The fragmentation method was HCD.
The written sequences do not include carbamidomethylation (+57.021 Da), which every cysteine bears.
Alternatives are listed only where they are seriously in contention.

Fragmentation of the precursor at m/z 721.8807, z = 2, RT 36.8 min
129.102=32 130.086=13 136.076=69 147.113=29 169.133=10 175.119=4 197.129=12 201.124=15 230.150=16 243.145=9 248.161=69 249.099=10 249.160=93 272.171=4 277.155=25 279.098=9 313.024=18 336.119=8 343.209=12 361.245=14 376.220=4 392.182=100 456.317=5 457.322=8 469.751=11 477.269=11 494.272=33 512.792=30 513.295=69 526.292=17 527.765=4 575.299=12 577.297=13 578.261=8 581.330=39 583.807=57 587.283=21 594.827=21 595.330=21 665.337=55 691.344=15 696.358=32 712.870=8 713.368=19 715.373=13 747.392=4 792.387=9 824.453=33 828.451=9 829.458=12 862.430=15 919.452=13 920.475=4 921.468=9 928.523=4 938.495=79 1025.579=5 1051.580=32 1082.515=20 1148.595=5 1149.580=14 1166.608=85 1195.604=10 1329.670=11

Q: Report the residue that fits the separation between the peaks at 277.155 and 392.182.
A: The gap comes to 115.027. The residue that fits is aspartate (D), residue mass 115.027.

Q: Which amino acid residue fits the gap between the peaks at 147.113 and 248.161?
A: The interval measures 101.048 and matches threonine (T), residue mass 101.048.

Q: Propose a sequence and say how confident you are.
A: LYDINKDGYITK (prob. 99%)

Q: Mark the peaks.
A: 392.182 -> b3, 249.160 -> a2, 1166.608 -> y10, 938.495 -> y8, 248.161 -> y2, 136.076 -> immonium Y, 583.807 -> y10++, 665.337 -> y11++, 581.330 -> y5, 824.453 -> y7, 696.358 -> y6, 129.102 -> y1-H2O, 1051.580 -> y9, 147.113 -> y1, 277.155 -> b2, 1082.515 -> b9, 713.368 -> precursor-NH3++, 526.292 -> y9++, 230.150 -> y2-H2O, 862.430 -> b7, 1149.580 -> y10-NH3, 361.245 -> y3, 919.452 -> b8, 130.086 -> y1-NH3, 575.299 -> y10-NH3++, 469.751 -> y8++, 1329.670 -> y11, 1195.604 -> b10, 279.098 -> internal YD, 921.468 -> y8-NH3, 243.145 -> internal NK, 336.119 -> internal DGY, 712.870 -> precursor-H2O++, 1148.595 -> y10-H2O

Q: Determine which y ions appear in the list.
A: y1, y2, y3, y5, y6, y7, y8, y9, y10 and y11.

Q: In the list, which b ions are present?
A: b2, b3, b7, b8, b9 and b10.

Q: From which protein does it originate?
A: Calsenilin (KCNIP3, Q9Y2W7), residues 173 to 184 (other genes whose proteins hold it: 1).

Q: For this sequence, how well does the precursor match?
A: The calculated m/z equals 721.8799; accordingly, the error equals +1.1 ppm.